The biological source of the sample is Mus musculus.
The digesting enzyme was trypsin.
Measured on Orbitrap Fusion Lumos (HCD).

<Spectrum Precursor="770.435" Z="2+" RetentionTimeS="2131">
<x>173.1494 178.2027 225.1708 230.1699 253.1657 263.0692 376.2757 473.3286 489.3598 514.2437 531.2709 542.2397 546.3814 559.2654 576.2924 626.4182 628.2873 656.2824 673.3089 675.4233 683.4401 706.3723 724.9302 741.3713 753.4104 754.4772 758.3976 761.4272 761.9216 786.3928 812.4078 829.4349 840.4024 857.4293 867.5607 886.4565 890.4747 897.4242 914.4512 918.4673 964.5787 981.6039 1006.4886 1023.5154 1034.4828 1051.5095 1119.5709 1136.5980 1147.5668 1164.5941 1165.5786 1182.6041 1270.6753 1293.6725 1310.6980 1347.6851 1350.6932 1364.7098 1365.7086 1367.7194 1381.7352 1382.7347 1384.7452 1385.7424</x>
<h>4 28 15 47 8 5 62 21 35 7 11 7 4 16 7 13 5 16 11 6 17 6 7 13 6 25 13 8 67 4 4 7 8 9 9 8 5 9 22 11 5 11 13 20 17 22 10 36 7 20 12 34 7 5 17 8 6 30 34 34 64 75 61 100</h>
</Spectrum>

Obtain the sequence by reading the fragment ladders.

Given a precursor m/z of 770.435 and a charge of 2+, the neutral mass equals 1538.855 Da.

y series, C-terminal residue first, counted from water plus a proton (19.018):
y1 376.2757: +357.2579 = K(+229.16)
y2 489.3598: +113.0841 = L/I
y3 626.4182: +137.0584 = H
y4 683.4401: +57.0219 = G
y5 754.4772: +71.0371 = A
y6 867.5607: +113.0835 = L/I
y7 981.6039: +114.0432 = N
y9 1270.6753: +289.0714 = possibly C(+57.02) + E (order not shown)
From the last y ion up to MH+: 269.19 = possibly L/I + R (order not shown)

b ladder, starting at 1.007 for a proton, read from the N-terminus:
b(n) 559.2654: +558.2581 = a gap (residues unknown)
b(n) 673.3089: +114.0435 = N
b(n) 786.3928: +113.0839 = L/I
b(n) 857.4293: +71.0365 = A
b(n) 914.4512: +57.0219 = G
b(n) 1051.5095: +137.0583 = H
b(n) 1164.5941: +113.0846 = L/I
Mass difference, last b ion to MH+ minus H2O: 357.26 = K(+229.16)

Sequence with mass gaps: [269.19][289.0714]NLAGHLK[+229.1629]. Leu and Ile weigh the same, so both are written L.

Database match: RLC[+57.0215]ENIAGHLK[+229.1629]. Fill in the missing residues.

RL accounts for the 269.19 gap (calc. 269.185).
C[+57.0215]E accounts for the 289.0714 gap (calc. 289.073).
Its calculated mass is 1538.855 Da, and the precursor gives 1538.855.

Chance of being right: 0.99
Peak identities:
376.28 y1
489.36 y2
626.42 y3
683.44 y4
754.48 y5
867.56 y6
981.60 y7
1270.68 y9
559.27 b4
673.31 b5
786.39 b6
857.43 b7
914.45 b8
1051.51 b9
1164.59 b10
964.58 y7-NH3
253.17 b2-NH3
542.24 b4-NH3
656.28 b5-NH3
840.40 b7-NH3
897.42 b8-NH3
1034.48 b9-NH3
1147.57 b10-NH3
531.27 a4
758.40 a6
829.43 a7
886.46 a8
1023.52 a9
1136.60 a10
761.43 precursor-H2O^2
761.92 precursor-NH3^2
230.17 cleaved tag